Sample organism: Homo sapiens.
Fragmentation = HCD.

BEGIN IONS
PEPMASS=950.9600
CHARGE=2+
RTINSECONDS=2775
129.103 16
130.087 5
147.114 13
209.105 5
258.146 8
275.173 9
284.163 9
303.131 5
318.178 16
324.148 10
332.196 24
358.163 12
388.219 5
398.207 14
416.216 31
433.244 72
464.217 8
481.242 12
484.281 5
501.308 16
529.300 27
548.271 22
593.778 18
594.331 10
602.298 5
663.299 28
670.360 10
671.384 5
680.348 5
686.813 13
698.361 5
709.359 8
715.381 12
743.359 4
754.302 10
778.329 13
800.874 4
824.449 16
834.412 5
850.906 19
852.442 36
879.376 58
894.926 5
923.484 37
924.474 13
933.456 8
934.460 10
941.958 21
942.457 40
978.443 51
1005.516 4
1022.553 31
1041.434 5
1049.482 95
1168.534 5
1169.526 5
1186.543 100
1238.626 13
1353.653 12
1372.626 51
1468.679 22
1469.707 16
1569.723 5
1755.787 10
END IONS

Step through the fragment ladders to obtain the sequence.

The precursor has m/z 950.9600 and charge 2+, which gives a neutral mass of 1899.905 Da.

y ladder (C-terminus first), start = water + proton (19.018):
y1 147.114: +128.096 = K
y2 275.173: +128.059 = Q
y3 332.196: +57.023 = G
y4 433.244: +101.048 = T
y5 548.271: +115.027 = D
y6 663.299: +115.028 = D
y7 778.329: +115.030 = D
y8 879.376: +101.047 = T
y9 978.443: +99.067 = V
y10 1049.482: +71.039 = A
y11 1186.543: +137.061 = H
y12 1372.626: +186.083 = W
Remaining mass between the last y ion and MH+: 528.29 = unidentified residues

From a start of one proton (1.007), the b ions read from the N-terminal end:
b? 416.216: +415.209 = unidentified residues
b? 529.300: +113.084 = L/I
b? 715.381: +186.081 = W
b? 852.442: +137.061 = H
b? 923.484: +71.042 = A
b? 1022.553: +99.069 = V
b? 1238.626: +216.073 = a gap (could be D + T, or E + S, in either order)
b? 1353.653: +115.027 = D
b? 1468.679: +115.026 = D
b? 1569.723: +101.044 = T
Subtract the last b ion from the whole peptide (MH+, less water): 313.18 = unidentified residues

Combined: {415.209}LWHAVTDDDTGQK. These steps give only the mass of each gap. I and L are not distinguished.

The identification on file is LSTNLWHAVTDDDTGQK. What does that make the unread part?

415.209: LSTN, 415.207 by calculation
Whole peptide: calculated 1899.896 Da, measured 1899.905.

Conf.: 0.99
Fragment annotation: 129.103 -> y1-H2O, 130.087 -> y1-NH3, 147.114 -> y1, 209.105 -> int HA, 258.146 -> y2-NH3, 275.173 -> y2, 284.163 -> b3-H2O, 303.131 -> int STN, 324.148 -> int WH, 332.196 -> y3, 388.219 -> a4, 398.207 -> b4-H2O, 416.216 -> b4, 433.244 -> y4, 501.308 -> a5, 529.300 -> b5, 548.271 -> y5, 593.778 -> y11^2, 663.299 -> y6, 686.813 -> y12^2, 698.361 -> b6-NH3, 715.381 -> b6, 743.359 -> y13^2, 778.329 -> y7, 824.449 -> a7, 850.906 -> y15^2, 852.442 -> b7, 879.376 -> y8, 923.484 -> b8, 941.958 -> precursor-H2O^2, 942.457 -> precursor-NH3^2, 978.443 -> y9, 1005.516 -> b9-NH3, 1022.553 -> b9, 1049.482 -> y10, 1168.534 -> y11-H2O, 1169.526 -> y11-NH3, 1186.543 -> y11, 1238.626 -> b11, 1353.653 -> b12, 1372.626 -> y12, 1468.679 -> b13, 1569.723 -> b14